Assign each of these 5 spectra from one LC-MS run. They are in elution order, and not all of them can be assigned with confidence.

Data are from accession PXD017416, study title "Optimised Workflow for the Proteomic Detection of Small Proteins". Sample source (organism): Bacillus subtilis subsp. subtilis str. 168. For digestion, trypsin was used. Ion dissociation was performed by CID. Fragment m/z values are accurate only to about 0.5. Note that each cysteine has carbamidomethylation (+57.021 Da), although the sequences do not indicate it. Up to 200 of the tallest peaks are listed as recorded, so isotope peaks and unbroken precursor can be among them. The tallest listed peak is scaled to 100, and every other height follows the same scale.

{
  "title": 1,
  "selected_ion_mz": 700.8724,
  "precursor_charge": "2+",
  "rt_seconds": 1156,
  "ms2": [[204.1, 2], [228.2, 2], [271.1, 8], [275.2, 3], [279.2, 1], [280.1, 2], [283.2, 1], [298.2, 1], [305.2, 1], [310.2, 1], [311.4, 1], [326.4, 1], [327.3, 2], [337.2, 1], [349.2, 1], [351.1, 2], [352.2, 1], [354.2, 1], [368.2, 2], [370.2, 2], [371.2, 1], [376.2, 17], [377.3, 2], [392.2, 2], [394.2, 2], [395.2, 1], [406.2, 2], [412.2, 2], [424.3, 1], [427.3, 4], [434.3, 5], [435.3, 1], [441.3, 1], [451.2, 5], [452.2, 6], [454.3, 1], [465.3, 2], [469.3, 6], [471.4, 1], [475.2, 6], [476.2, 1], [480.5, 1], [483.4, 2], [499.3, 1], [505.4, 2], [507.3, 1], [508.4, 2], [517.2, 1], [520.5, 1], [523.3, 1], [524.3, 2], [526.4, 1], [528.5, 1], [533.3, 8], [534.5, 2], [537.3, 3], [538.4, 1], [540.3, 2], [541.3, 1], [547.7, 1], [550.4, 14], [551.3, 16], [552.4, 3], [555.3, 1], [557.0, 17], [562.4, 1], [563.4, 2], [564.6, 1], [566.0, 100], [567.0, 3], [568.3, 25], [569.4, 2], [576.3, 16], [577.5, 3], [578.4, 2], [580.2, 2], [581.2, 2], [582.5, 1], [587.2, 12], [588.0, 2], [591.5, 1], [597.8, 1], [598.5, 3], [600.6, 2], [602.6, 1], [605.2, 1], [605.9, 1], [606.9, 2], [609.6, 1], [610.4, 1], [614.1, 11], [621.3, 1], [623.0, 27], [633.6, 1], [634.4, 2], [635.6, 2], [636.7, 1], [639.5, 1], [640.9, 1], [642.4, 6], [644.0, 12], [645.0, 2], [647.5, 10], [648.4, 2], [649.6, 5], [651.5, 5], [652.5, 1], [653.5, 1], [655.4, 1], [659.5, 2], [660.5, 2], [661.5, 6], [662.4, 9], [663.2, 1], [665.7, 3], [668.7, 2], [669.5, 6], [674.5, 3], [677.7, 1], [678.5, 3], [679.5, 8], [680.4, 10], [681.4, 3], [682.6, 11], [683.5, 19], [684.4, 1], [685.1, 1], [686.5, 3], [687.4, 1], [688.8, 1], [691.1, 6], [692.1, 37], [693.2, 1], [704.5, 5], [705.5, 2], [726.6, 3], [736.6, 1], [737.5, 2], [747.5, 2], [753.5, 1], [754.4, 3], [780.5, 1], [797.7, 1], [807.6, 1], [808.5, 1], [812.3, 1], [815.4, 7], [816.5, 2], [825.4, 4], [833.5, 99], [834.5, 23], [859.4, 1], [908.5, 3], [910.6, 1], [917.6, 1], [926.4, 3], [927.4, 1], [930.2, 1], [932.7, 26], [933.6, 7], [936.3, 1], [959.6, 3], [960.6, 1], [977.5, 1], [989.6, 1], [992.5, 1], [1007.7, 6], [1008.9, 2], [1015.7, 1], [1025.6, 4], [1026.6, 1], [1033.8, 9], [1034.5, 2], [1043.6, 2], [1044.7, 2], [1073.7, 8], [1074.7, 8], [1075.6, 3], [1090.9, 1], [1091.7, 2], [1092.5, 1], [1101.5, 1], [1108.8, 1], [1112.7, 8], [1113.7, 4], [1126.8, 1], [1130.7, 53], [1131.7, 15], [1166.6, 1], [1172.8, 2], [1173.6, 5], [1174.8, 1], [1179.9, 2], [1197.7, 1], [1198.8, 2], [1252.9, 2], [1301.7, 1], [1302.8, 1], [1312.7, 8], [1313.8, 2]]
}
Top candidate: unidentified

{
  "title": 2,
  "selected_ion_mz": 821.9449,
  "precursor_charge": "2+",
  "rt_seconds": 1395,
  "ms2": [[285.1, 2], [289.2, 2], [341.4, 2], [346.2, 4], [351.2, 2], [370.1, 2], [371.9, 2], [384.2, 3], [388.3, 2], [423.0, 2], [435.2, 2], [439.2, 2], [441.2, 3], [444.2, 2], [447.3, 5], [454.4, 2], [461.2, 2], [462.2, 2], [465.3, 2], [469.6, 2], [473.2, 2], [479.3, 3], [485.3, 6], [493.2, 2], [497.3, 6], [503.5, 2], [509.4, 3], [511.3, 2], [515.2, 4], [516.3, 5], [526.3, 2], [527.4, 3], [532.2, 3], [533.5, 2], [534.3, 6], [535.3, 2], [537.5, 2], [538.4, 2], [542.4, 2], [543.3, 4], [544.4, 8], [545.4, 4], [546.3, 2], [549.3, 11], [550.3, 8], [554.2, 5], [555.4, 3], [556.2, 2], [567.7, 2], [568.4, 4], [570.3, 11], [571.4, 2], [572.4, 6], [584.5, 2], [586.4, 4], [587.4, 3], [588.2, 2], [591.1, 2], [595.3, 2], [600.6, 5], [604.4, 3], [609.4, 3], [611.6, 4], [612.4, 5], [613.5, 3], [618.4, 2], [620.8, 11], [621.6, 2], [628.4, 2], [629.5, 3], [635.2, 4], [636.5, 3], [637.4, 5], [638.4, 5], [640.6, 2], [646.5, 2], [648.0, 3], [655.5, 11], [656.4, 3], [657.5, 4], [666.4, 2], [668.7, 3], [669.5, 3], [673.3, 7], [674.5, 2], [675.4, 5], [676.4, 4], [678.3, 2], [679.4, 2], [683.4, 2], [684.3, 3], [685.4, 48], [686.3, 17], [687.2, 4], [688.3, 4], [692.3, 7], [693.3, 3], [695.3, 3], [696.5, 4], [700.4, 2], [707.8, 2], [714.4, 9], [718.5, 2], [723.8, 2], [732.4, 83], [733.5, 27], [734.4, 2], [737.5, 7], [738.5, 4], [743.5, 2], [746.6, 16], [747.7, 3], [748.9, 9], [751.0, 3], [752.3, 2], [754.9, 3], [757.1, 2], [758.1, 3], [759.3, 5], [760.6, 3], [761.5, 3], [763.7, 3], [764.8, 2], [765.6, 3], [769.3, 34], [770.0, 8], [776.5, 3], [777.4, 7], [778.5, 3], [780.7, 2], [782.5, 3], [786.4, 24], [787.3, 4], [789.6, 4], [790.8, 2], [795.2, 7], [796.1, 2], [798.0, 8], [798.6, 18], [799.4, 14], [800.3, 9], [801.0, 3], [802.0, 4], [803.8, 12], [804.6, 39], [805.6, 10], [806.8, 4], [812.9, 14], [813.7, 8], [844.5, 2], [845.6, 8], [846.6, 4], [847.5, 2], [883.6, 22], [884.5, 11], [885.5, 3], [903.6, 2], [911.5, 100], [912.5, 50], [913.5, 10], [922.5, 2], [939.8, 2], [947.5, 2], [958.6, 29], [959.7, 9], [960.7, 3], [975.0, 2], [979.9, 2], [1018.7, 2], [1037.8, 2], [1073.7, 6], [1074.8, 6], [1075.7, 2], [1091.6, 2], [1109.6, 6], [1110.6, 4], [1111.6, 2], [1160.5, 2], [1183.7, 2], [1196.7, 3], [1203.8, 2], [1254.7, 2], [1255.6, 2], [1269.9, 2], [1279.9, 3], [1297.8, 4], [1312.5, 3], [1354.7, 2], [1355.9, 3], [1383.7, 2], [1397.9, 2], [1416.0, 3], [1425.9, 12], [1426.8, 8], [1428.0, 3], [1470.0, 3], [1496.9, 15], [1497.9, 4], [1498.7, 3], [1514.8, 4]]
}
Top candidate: ARAAAEN[Deamidated]IIPTSTGAAK
Confidence: very strong, 99%
PTMs: deamidation on N7; Elemental formula: C69H119N21O25; Cleavages seen: 11 of 16; Source protein: Glyceraldehyde-3-phosphate dehydrogenase 1 (gapA, P09124)
Annotated peaks: 289.2 y3 | 346.2 y4 | 447.3 y5 | 534.3 y6 | 535.3 y6 iso1 | 542.4 a6 | 570.3 b6 | 571.4 b6 iso1 | 657.5 a7 | 685.4 b7 | 686.3 b7 iso1 | 714.4 y8-H2O | 732.4 y8 | 733.5 y8 iso1 | 748.9 b16 2+ | 786.4 y16 2+ | 798.6 b8 | 812.9 parent-H2O 2+ | 845.6 y9 | 846.6 y9 iso1 | 883.6 a9 | 911.5 b9 | 912.5 b9 iso1 | 958.6 y10 | 959.7 y10 iso1 | 1073.7 y11 | 1091.6 b11-H2O | 1109.6 b11 | 1110.6 b11 iso1 | 1196.7 b12 | 1297.8 b13 | 1425.9 b15 | 1426.8 b15 iso1 | 1496.9 b16 | 1497.9 b16 iso1

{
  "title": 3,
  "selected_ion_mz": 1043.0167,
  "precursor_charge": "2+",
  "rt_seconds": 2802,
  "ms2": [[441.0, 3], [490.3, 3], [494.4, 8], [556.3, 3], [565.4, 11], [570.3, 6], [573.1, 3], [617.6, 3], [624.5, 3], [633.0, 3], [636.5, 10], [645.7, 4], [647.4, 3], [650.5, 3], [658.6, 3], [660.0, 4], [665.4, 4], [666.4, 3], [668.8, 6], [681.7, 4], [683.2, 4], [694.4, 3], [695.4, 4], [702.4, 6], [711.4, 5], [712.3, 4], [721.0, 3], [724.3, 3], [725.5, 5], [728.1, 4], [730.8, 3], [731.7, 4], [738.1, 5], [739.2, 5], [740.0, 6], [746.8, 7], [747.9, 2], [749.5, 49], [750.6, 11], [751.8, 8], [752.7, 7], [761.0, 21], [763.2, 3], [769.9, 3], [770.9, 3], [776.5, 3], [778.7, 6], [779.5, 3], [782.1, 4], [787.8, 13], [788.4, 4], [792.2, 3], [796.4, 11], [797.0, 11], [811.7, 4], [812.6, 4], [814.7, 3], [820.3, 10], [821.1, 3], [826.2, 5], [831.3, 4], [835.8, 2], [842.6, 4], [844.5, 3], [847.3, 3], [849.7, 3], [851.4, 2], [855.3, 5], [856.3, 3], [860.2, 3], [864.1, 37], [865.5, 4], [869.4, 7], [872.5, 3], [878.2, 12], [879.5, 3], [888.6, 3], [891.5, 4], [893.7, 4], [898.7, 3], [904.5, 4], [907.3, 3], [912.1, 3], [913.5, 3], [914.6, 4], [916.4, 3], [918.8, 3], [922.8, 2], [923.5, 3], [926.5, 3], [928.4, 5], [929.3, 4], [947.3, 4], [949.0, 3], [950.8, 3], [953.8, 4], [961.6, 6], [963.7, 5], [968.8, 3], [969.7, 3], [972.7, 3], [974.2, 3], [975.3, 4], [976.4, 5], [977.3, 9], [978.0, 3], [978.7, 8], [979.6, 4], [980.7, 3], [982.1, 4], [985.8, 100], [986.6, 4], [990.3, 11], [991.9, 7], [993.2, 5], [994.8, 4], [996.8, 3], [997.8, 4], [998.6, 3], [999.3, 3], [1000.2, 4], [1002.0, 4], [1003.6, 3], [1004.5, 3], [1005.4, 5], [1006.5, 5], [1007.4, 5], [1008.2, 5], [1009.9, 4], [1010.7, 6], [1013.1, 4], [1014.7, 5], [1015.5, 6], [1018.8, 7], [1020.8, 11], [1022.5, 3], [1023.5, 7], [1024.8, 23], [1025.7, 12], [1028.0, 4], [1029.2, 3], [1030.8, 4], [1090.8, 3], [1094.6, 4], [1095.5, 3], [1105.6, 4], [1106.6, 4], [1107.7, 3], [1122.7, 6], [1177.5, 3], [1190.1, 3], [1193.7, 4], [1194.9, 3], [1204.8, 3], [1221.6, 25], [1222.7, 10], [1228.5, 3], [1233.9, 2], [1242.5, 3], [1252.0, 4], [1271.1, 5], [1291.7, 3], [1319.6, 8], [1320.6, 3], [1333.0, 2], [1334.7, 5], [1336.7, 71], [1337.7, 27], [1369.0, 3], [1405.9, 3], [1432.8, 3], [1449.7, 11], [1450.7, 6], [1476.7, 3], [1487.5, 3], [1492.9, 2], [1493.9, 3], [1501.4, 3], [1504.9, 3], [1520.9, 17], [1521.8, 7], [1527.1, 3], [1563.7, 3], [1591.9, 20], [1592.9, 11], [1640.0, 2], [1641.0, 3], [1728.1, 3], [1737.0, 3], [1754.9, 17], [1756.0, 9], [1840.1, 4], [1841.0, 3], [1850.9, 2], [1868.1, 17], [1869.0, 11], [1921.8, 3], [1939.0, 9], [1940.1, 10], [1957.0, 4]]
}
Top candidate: DNESGYSNRVVDLAAYIAK
Confidence: very strong, 99%
PTMs: none; Elemental formula: C90H141N25O32; Cleavages seen: 13 of 18; Source protein: Glyceraldehyde-3-phosphate dehydrogenase 1 (gapA, P09124)
Annotated peaks: 494.4 y4 | 565.4 y5 | 636.5 y6 | 749.5 y7 | 750.6 y7 iso1 | 761.0 b14 2+ | 864.1 y16 2+ | 878.2 b16 2+ | 963.7 y9 | 985.8 y18 2+ | 1023.5 b9 | 1122.7 b10 | 1221.6 b11 | 1222.7 b11 iso1 | 1336.7 b12 | 1337.7 b12 iso1 | 1449.7 b13 | 1450.7 b13 iso1 | 1520.9 b14 | 1521.8 b14 iso1 | 1591.9 b15 | 1592.9 b15 iso1 | 1640.0 y15 | 1641.0 y15 iso1 | 1754.9 b16 | 1756.0 b16 iso1 | 1868.1 b17 | 1869.0 b17 iso1 | 1939.0 b18 | 1940.1 b18 iso1

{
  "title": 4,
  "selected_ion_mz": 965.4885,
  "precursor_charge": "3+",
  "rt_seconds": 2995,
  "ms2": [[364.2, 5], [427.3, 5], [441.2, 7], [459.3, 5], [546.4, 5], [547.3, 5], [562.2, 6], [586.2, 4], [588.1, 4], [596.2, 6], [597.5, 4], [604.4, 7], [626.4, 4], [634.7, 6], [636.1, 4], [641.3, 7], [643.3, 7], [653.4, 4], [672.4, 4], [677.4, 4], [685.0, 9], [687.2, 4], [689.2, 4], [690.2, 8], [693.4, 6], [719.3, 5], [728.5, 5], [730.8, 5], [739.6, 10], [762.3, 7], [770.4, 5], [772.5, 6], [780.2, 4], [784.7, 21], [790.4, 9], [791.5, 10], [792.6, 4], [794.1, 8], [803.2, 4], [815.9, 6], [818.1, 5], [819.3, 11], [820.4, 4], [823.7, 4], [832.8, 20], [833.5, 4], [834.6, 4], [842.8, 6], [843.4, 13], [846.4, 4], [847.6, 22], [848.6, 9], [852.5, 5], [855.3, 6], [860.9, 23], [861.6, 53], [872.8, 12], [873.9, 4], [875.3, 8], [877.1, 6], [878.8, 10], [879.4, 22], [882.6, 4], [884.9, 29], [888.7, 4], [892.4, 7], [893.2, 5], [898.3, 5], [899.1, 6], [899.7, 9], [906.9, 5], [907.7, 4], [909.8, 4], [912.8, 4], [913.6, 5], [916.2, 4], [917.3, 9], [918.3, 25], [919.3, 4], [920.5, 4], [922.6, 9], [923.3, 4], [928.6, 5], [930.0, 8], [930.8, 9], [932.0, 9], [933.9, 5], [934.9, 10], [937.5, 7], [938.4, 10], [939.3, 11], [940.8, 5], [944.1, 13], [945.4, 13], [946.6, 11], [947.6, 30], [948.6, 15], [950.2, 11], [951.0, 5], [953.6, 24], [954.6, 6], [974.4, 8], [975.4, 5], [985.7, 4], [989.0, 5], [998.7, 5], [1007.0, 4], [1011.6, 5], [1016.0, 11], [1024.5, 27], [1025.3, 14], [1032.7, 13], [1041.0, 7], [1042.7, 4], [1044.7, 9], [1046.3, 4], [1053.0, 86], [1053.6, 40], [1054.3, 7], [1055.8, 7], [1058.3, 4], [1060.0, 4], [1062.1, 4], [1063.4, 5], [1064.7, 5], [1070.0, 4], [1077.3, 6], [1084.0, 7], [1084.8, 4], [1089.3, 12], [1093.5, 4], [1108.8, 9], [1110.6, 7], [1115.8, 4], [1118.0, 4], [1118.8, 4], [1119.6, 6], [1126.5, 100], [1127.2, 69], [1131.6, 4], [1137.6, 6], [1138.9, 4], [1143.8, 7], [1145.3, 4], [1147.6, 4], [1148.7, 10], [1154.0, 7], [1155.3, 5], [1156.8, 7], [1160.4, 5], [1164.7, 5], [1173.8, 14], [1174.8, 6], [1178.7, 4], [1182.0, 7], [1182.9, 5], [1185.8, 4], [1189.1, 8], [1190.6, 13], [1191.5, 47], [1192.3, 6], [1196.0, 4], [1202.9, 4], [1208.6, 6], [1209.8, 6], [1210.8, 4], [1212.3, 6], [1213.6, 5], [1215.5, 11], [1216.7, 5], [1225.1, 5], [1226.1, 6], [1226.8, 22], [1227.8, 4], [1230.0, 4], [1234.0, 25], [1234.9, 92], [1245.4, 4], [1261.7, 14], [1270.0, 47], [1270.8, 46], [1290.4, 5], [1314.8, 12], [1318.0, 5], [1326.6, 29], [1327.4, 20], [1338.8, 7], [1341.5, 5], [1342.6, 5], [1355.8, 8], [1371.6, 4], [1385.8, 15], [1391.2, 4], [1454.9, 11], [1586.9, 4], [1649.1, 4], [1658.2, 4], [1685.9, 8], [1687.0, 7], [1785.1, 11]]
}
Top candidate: LEIASEFGVNLGADTTSRAN[Deamidated]GSVGGEITK
Confidence: moderate, 70%
Could also be: LEIASEFGVN[Deamidated]LGADTTSRANGSVGGEITK [very weak, 10%]; LEIASEFGVNLGADTTSRANGSVGGEITK with an M+1 precursor [very weak, 5%]
Deamidation and a 13C precursor both add about 1 Da.
Annotated peaks for the leading candidate: 427.3 b4 | 604.4 y6 | 643.3 b6 | 790.4 y8 or b7 | 832.8 y17 2+ | 847.6 y9 or b8 | 861.6 y18 2+ | 884.9 y27 3+ | 918.3 y19 2+ | 1024.5 b20 2+ or y21 2+ | 1053.0 y22 2+ or b21 2+ | 1126.5 y23 2+ | 1191.5 y24 2+ | 1234.9 y25 2+ | 1270.0 y26 2+ | 1326.6 y27 2+

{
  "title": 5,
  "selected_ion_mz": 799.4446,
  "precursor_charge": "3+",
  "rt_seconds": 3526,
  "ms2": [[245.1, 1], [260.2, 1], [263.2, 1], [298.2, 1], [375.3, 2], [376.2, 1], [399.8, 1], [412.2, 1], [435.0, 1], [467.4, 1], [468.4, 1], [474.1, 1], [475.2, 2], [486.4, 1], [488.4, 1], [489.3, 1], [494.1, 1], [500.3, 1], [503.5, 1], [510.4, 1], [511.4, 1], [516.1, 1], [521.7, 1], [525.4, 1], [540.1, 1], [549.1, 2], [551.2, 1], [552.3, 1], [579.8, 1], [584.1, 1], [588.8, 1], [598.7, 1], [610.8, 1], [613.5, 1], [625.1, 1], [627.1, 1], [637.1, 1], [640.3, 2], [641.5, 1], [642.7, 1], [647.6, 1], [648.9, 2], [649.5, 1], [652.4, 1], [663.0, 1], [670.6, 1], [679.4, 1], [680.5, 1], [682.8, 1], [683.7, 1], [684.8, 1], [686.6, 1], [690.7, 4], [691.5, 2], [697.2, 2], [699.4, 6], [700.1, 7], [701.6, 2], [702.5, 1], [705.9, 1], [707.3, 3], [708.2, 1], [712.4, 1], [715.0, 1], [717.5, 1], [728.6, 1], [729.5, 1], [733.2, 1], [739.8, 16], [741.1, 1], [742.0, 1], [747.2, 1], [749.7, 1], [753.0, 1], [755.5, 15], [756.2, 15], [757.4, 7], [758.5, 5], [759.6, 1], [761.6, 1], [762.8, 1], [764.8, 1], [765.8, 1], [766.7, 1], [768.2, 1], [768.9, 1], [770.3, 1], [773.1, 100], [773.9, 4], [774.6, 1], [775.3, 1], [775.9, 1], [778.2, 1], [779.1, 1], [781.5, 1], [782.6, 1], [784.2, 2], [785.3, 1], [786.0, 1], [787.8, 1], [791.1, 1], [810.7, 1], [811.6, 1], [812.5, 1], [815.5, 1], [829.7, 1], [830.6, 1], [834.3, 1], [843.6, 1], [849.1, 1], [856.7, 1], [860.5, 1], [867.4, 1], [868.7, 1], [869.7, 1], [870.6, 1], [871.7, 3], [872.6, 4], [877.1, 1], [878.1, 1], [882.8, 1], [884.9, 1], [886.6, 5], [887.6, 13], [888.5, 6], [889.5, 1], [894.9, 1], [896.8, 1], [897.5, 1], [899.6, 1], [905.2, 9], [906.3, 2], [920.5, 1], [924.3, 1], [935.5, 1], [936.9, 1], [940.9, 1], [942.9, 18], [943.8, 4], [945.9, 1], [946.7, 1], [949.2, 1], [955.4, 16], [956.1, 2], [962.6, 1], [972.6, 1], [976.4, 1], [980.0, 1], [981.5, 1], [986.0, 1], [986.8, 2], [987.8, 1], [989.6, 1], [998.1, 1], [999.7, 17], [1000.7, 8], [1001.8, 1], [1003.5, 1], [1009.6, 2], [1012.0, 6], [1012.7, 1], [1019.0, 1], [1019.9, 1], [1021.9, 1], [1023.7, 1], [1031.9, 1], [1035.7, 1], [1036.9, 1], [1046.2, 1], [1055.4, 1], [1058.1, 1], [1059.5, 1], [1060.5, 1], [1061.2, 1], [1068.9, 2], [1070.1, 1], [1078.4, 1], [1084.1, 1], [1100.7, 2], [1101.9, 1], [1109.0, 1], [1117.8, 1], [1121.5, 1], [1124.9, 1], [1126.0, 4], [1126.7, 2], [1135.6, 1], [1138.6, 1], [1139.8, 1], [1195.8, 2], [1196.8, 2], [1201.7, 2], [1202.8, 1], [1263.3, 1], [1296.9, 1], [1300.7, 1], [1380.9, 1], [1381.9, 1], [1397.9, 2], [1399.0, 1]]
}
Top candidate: [Delta:H(2)C(2)]-RGVEFLTGLPVTNVEGNVIDLK
Confidence: weak, 55%
Annotated peaks: 375.3 y3 | 699.4 y13 2+ | 755.5 b14 2+ | 756.2 y14 2+ | 886.6 b8 | 887.6 y8 | 888.5 y8 iso1 | 905.2 b17 2+ | 955.4 b18 2+ | 999.7 b9 | 1000.7 b9 iso1 | 1195.8 b11 | 1196.8 b11 iso1 | 1397.9 y13 | 1399.0 y13 iso1